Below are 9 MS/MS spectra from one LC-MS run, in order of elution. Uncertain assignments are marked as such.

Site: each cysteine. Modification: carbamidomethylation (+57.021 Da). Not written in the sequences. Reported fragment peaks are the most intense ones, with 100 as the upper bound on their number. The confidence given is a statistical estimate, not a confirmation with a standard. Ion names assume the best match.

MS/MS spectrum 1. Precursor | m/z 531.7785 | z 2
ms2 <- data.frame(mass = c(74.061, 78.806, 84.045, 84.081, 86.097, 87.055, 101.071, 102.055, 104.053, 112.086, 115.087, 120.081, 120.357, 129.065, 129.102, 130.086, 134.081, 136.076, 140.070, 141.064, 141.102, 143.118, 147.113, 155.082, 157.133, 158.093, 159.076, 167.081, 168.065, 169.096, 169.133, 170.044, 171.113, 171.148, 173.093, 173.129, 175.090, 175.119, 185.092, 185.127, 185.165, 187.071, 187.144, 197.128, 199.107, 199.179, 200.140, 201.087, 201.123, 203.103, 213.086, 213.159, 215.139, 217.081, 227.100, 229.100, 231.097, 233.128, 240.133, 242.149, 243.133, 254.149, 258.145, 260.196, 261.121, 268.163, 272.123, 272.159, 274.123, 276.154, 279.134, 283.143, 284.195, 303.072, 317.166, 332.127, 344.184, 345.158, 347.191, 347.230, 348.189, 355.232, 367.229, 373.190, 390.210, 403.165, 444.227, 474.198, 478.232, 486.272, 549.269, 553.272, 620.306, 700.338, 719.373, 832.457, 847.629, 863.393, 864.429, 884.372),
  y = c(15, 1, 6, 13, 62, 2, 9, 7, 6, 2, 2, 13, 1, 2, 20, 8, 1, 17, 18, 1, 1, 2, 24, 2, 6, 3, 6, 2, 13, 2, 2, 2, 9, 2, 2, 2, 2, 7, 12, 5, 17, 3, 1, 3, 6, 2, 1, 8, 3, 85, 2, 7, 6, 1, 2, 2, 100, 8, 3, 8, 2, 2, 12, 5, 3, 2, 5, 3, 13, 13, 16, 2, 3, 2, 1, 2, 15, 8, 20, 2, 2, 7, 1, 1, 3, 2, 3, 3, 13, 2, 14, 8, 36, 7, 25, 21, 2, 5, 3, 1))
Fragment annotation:
b2: 231.097
a2: 203.103
immonium L/I: 86.097
y6: 620.306
y7: 719.373
y8: 832.457
y3: 347.191
int LV-CO: 185.165
b3: 344.184
a1: 74.061
y5: 549.269
y2: 276.154
immonium K-NH3: 84.081
int AAM: 274.123
y4: 478.232
y2-H2O: 258.145
int VA: 171.113
int AAMA: 345.158
int VAA: 242.149
int LV: 213.159
immonium E: 102.055
int LVAA: 355.232
immonium M: 104.053
immonium E-H2O: 84.045
int EL-CO: 215.139
int LVA: 284.195
b2-H2O: 213.086
int VA-CO: 143.118
int EL: 243.133
int VAAM: 373.190
int AK: 200.140
Shortlist:
* TELVAAMAKE [0.99]
Precursor mass error: -0.2 ppm
Backbone bonds with an ion: 7 of 9

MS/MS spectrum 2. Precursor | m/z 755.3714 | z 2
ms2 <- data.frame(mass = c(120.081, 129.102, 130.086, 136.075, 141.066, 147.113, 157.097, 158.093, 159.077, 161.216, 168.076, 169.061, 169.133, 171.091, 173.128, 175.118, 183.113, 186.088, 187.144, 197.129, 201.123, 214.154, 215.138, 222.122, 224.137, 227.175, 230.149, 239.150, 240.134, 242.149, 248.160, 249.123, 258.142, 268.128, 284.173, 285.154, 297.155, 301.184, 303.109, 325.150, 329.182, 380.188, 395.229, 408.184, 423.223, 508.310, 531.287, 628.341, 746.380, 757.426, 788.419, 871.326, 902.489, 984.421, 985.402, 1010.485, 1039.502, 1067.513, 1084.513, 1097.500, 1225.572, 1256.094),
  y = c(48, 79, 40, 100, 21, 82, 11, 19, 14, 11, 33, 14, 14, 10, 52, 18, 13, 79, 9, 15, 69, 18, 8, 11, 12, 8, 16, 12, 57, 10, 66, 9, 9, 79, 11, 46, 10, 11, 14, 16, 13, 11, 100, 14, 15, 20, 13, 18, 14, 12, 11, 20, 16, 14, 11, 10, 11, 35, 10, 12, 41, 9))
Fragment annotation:
y3: 395.229
y1: 147.113
b2: 186.088
y1-H2O: 129.102
b3-NH3: 268.128
y2: 248.160
int VGT-H2O: 240.134
immonium F: 120.081
b3: 285.154
y11: 1225.572
y1-NH3: 130.086
y9: 1067.513
b2-H2O: 168.076
int GT-H2O: 141.066
y4: 508.310
b9-H2O: 871.326
a2: 158.093
y2-H2O: 230.149
b4-NH3: 325.150
b10-H2O: 984.421
b2-NH3: 169.061
prec-H2O++: 746.380
int GT: 159.077
b11-H2O: 1097.500
int GV: 157.097
b10-NH3: 985.402
y8: 1010.485
int VGT: 258.142
int FT: 249.123
int LI: 227.175
Shortlist:
* QGVGTGS[Formyl]CNLIFTK [0.85]
* other [0.15]
Precursor mass error: -0.7 ppm
Backbone bonds with an ion: 8 of 13

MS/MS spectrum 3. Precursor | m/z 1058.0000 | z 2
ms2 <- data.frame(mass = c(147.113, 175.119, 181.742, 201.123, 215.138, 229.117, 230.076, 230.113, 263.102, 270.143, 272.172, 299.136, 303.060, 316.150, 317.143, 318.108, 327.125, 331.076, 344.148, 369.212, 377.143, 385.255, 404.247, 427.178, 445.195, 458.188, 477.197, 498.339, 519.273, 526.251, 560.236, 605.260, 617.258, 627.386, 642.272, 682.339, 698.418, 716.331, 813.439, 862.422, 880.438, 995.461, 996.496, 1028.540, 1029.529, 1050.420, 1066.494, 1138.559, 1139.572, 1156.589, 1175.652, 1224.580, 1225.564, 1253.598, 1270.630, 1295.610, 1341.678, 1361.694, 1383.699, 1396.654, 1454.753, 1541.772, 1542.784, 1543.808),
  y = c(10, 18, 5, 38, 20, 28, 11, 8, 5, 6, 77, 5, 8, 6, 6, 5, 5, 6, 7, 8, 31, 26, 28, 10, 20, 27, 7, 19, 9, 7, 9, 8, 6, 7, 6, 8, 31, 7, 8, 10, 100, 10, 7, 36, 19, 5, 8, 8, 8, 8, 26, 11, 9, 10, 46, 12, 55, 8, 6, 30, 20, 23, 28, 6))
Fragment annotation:
y8: 880.438
a2: 201.123
int NDF: 377.143
y14: 1396.654
y4: 404.247
b2: 229.117
b4: 458.188
y13: 1295.610
y12: 1224.580
y1: 147.113
y9: 995.461
y8-H2O: 862.422
y5: 519.273
y6: 682.339
y10: 1066.494
int ASA: 230.113
b5: 605.260
int DPTY: 477.197
Shortlist:
* DINDFITASAADPTYDGTVK as its M+1 isotope [0.99]
Backbone bonds with an ion: 13 of 19

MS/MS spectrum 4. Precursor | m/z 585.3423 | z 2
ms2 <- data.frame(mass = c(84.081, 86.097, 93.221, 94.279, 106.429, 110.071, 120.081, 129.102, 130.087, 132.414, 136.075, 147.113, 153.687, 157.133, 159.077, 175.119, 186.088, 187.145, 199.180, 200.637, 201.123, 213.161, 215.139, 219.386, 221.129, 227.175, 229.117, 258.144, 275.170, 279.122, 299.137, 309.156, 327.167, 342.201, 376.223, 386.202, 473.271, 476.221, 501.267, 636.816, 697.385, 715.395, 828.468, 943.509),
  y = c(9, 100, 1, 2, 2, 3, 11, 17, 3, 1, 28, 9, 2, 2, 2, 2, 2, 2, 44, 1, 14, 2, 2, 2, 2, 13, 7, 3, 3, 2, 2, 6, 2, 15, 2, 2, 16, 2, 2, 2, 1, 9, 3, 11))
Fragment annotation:
immonium L/I: 86.097
a2: 199.180
y1-H2O: 129.102
y4: 473.271
b3: 342.201
int ID-CO: 201.123
b2: 227.175
y8: 943.509
y6: 715.395
y1: 147.113
immonium K-NH3: 84.081
int ID: 229.117
int PTQ-H2O: 309.156
y1-NH3: 130.087
y2: 275.170
y2-NH3: 258.144
int PTQ: 327.167
y3: 376.223
y6-H2O: 697.385
Shortlist:
* LIDILT[Formyl]PTQK [0.80]
* LIDILTPT[Formyl]QK [0.05]

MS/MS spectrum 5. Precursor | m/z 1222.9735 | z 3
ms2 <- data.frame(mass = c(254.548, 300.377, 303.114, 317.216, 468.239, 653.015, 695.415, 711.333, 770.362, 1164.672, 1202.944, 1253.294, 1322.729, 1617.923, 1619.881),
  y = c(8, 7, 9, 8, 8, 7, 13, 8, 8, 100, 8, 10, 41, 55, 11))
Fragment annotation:
y12: 1164.672
y17: 1617.923
y14: 1322.729
y7: 695.415
b7: 770.362
int PVEAA: 468.239
Shortlist:
* QQELAEAPADQVEATPVEAAPVVSAPVTTAPVAGPVR as its M+1 isotope [0.60]
* other [0.40]

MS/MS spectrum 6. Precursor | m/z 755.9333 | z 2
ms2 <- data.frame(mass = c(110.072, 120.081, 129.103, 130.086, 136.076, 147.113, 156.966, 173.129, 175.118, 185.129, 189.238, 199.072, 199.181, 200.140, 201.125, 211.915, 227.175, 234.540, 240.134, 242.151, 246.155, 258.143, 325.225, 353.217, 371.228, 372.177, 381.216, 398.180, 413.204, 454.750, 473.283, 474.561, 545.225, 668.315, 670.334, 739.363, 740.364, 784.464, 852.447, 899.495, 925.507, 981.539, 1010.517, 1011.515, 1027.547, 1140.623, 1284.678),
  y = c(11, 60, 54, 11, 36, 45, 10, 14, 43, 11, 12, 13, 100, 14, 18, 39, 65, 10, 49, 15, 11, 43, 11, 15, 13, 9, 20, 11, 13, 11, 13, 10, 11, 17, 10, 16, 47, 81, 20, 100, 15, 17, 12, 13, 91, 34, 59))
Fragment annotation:
a2: 199.181
y8: 899.495
y9: 1027.547
y7: 784.464
b2: 227.175
y12: 1284.678
int LGS-H2O: 240.134
int LGS: 258.143
y1: 175.118
y10: 1140.623
int SI: 201.125
b4-H2O: 353.217
int IQ: 242.151
int SI-CO: 173.129
y4: 473.283
b4: 371.228
y9-NH3 M+1: 1011.515
y9-NH3: 1010.517
y2: 246.155
int LA: 185.129
Shortlist:
* LLGSIQS[Formyl]PITNLAR [0.90]
Precursor mass error: +0.4 ppm
Backbone bonds with an ion: 8 of 13

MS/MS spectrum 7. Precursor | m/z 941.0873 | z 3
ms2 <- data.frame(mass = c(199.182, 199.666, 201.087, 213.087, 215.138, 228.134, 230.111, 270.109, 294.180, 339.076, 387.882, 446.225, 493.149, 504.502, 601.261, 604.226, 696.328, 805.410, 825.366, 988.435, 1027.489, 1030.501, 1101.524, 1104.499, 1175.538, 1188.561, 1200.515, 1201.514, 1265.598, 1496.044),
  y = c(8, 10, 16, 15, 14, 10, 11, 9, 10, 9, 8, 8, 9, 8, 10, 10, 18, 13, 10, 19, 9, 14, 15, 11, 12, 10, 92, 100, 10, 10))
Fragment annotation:
y10 M+1: 1201.514
y10: 1200.515
y8: 988.435
y6: 696.328
b2: 215.138
b10-H2O: 1175.538
int PEFDD: 604.226
b3-H2O: 294.180
y7: 825.366
Shortlist:
* ITPEFDDDFIAENLPDYESAEAYR as its M+1 isotope [0.50]
* ITPEFDDDFIAEN[Deamidated]LPDYESAEAYR [0.05]
* other [0.45]

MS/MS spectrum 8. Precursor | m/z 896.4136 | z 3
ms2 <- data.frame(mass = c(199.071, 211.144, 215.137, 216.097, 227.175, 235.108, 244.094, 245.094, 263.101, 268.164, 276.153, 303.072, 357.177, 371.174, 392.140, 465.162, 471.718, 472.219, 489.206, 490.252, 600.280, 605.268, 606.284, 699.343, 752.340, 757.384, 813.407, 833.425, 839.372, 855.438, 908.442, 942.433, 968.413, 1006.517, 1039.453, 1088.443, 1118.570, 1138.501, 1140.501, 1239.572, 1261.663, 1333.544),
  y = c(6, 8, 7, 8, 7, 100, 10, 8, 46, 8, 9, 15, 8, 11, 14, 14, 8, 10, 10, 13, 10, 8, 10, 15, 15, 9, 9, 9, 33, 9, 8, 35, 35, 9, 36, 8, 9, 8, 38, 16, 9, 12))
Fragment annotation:
a2: 235.108
b2: 263.101
y10: 1140.501
y9: 1039.453
y8: 968.413
y7: 839.372
y11: 1239.572
int PLCTQV: 699.343
y6: 752.340
b3: 392.140
int SFDD: 465.162
y4: 490.252
int PLC: 371.174
int PLCT: 472.219
int PLCTQ: 600.280
int NE: 244.094
int CTQV: 489.206
y2: 276.153
b2-H2O: 245.094
y5: 605.268
int NE-CO: 216.097
int NEI: 357.177
int PL: 211.144
Shortlist:
* DFEPLCTQVNEIVTAESFDDVEK as its M+2 isotope [0.98]
Backbone bonds with an ion: 11 of 22

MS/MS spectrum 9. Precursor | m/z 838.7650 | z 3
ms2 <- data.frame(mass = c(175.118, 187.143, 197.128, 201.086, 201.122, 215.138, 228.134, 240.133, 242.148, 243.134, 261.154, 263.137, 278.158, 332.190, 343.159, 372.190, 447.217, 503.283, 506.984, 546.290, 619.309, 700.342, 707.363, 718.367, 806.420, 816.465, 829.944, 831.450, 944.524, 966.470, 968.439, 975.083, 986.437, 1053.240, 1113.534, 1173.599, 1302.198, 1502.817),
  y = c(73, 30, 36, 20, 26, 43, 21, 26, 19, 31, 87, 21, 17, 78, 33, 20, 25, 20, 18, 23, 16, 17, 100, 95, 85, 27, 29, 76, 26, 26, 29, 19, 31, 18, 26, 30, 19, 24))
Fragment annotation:
y7: 718.367
y3: 332.190
y8: 831.450
b2: 215.138
b2-H2O: 197.128
int LND: 343.159
b11: 986.437
y11: 1173.599
a2: 187.143
b11-H2O: 968.439
y9: 944.524
y4: 447.217
y5: 546.290
int AGL: 242.148
Shortlist:
* ITEGSPASDAGLQLNDIITAVDGQK as its M+1 isotope [0.90]
Backbone bonds with an ion: 9 of 24

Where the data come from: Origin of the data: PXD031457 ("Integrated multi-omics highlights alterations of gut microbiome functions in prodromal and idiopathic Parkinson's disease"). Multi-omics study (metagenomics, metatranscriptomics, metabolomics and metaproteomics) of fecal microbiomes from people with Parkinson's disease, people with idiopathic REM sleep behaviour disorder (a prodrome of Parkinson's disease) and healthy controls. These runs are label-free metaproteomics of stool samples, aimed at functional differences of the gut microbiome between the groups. Fecal proteins reduced (DTT), alkylated (iodoacetamide), SP3 bead clean-up, trypsin digestion, two peptide elution fractions; nanoLC on Acclaim PepMap C18 coupled via TriVersa NanoMate to Q Exactive HF, full MS 350-1550 m/z at 120,000 resolution, label-free. The sample was digested using trypsin. Acquisition was done on Q Exactive HF.